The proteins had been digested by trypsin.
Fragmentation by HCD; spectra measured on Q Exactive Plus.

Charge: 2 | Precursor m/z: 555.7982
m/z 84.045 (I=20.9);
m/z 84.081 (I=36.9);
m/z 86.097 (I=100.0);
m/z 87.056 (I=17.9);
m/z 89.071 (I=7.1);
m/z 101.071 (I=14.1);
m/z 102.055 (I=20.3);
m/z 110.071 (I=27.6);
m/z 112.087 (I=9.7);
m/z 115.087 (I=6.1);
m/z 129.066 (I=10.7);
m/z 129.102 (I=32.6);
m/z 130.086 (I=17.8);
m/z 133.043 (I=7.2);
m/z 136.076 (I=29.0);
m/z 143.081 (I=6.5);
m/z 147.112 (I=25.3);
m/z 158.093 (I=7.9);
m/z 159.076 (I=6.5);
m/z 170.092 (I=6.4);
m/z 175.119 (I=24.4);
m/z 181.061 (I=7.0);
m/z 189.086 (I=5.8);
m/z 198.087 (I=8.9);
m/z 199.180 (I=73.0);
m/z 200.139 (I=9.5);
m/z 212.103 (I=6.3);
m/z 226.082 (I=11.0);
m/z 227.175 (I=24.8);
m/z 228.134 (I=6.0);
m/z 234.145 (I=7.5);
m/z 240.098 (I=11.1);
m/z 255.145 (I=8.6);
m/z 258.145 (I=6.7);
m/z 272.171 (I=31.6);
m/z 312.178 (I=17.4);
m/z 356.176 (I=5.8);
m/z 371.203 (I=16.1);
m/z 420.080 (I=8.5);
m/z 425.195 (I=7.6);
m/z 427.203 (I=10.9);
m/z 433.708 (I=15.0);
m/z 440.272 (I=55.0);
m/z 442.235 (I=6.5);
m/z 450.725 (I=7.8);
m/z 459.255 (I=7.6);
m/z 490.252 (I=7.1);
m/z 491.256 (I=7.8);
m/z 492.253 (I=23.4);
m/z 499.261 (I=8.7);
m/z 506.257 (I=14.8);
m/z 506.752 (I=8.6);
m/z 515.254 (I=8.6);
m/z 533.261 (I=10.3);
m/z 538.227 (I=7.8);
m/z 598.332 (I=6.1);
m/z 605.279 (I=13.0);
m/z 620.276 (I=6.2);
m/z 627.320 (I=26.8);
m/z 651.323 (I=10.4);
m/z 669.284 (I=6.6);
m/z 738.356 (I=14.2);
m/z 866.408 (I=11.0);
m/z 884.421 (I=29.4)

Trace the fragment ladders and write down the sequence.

The neutral mass calculated from the precursor m/z 555.7982 and charge 2+ is 1109.582 Da.

For the y series, read from the C-terminus and start from water plus a proton (19.018):
y1 147.112: +128.094 = K
y2 234.145: +87.033 = S
y3 371.203: +137.058 = H
y4 442.235: +71.032 = A
y5 499.261: +57.026 = G
y? 627.320: +128.059 = maybe Q, or A + G; order not shown
y? 884.421: +257.101 = maybe A + W, or C(+57.02) + P, or E + Q; order not shown
From the end of the y ladder to the whole peptide (MH+): 226.17 = tentatively L/I + L/I

Reading, N- to C-terminus: <226.17><257.101><128.059>GAHSK (unresolved stretches are given as masses).

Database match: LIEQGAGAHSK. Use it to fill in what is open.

The gap of 226.17 is LI, calculated 226.168.
The gap of 257.101 is EQ, calculated 257.101.
The gap of 128.059 is GA, calculated 128.059.
Peptide mass: 1109.583 Da (calculated).

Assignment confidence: 0.99
Peak identities:
147.112  y1 +K
234.145  y2 +S
371.203  y3 +H
442.235  y4 +A
499.261  y5 +G
627.320  y7 +GA
884.421  y9 +EQ
227.175  b2 +LI
129.102  y1-H2O
130.086  y1-NH3
738.356  y8-NH3
866.408  y9-H2O
433.708  y9-H2O 2+
490.252  y10-H2O 2+
199.180  a2
84.045  imm. E-H2O
84.081  imm. K-NH3
86.097  imm. L/I
101.071  imm. Q
102.055  imm. E
110.071  imm. H